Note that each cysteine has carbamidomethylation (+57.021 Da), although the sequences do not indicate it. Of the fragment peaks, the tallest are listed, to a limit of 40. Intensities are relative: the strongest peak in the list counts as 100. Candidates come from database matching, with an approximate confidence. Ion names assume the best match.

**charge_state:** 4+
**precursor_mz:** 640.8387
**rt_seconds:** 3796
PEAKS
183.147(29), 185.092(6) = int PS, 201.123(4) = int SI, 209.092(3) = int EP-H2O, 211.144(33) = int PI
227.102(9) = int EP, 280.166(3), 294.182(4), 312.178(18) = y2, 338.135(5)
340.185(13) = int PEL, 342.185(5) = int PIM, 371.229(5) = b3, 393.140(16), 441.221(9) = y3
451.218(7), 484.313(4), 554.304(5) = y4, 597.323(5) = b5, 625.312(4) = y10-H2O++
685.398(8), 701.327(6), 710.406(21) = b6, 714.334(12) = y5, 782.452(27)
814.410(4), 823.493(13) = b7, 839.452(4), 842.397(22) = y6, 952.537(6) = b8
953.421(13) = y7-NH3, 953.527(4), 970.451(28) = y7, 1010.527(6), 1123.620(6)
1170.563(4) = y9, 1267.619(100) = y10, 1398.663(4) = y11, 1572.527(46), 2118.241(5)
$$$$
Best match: LKEPELLEPIMPSIQQCLEHR
Reliability: almost certain, 99%
Other contenders: none close
PTMs: only the fixed ones
Formula: C112H186N30O34S2
Calculated mass: 2559.3189 Da
Precursor error: +2.6 ppm
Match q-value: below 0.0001
Protein: Coatomer subunit beta (A0A3Q0KKR9)
Position in protein: 126-146
Protein's organism: Schistosoma mansoni
Measured neutral mass: 2559.326 Da
Stretches of unproven order: L1-E3, P4-E5, P9-I10, S13-I14, H20-R21
Looks chimeric with: FSHSEIILTLPSVINPR (3+), giving y6 at 685.398, b6 at 701.327, y7 at 782.452, b7 at 814.410

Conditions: Sample: Schistosoma mansoni. The sample: material: esophageal fragment; time: adult, 45 days after mouse infection. Cleaved with trypsin.